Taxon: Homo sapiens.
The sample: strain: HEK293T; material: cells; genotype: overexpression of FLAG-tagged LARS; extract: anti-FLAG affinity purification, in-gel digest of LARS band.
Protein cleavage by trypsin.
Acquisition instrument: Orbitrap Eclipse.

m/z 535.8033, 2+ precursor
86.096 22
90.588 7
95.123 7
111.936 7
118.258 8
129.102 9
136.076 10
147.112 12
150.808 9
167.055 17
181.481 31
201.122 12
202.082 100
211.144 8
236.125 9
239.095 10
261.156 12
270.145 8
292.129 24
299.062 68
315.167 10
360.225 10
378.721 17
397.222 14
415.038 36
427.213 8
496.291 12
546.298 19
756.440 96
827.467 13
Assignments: 147.112: y1; 261.156: y2; 360.225: y3; 546.298: y4; 756.440: y6; 378.721: y6^2+; 202.082: b2; 315.167: b3; 129.102: y1-18; 211.144: internal LP; 397.222: internal PIW; 496.291: internal PIWV; 86.096: imm. L/I
Candidates, best first:
* SNLPIWVNK | very high
Modified residues: none | Formula: C50H79N13O13 | Calculated monoisotopic mass: 1069.5920 Da | Error: +0.0 ppm | Share of listed intensity explained: 55% | Bond coverage: 6 of 8 | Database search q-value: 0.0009 | Taxon: Homo sapiens | Precursor neutral mass: 1069.592 Da | Termini: one end was not made by the enzyme